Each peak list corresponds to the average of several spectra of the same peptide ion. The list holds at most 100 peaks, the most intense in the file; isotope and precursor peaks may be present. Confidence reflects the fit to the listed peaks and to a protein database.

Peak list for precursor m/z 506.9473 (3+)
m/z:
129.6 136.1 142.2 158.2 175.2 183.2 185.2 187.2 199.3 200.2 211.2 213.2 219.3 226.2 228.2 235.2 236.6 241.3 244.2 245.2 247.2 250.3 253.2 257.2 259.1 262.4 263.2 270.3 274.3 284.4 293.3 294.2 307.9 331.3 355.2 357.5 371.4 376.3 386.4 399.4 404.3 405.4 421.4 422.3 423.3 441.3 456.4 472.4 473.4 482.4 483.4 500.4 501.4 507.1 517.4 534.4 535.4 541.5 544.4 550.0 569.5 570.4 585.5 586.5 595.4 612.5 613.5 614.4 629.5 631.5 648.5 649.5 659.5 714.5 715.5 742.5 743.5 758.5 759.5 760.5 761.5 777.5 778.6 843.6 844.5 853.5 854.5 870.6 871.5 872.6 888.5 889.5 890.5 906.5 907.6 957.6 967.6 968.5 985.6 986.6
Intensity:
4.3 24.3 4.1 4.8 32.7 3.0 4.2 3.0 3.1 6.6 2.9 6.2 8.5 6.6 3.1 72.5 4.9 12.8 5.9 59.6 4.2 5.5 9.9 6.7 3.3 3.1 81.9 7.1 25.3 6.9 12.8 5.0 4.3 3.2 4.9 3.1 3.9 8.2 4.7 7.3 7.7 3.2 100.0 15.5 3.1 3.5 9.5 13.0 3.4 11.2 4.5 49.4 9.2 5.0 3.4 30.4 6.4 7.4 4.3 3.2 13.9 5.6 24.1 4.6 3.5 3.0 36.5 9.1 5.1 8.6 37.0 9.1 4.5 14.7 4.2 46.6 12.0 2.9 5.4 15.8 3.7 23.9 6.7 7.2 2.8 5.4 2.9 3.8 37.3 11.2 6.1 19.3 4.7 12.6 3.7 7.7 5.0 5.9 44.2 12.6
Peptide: LRETIEENIFVR (99%)
Modified residues: none; Molecular formula: C67H111N19O21; Monoisotopic mass: 1517.8202 Da; Share of listed intensity explained: 57%; Bond coverage: 10 of 11; Organism: Zea mays; Residues the ladder does not order: L1-R2
Peaks accounted for: 175.2: y1, 274.3: y2, 421.4: y3, 534.4: y4, 648.5: y5, 777.5: y6, 906.5: y7, 270.3: b2, 399.4: b3, 500.4: b4, 613.5: b5, 742.5: b6, 871.5: b7, 985.6: b8, 158.2: y1-NH3, 257.2: y2-NH3, 404.3: y3-NH3, 517.4: y4-NH3, 631.5: y5-NH3, 760.5: y6-NH3, 889.5: y7-NH3, 253.2: b2-NH3, 482.4: b4-H2O, 595.4: b5-H2O, 472.4: a4, 585.5: a5, 422.3: y3 13C, 501.4: b4 13C, 535.4: y4 13C, 614.4: b5 13C, 649.5: y5 13C, 743.5: b6 13C, 761.5: y6-NH3 13C, 778.6: y6 13C, 872.6: b7 13C, 890.5: y7-NH3 13C, 907.6: y7 13C, 986.6: b8 13C

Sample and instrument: Species: Zea mays. Fragmentation was carried out by HCD. Fragment tolerance: 0.5 m/z.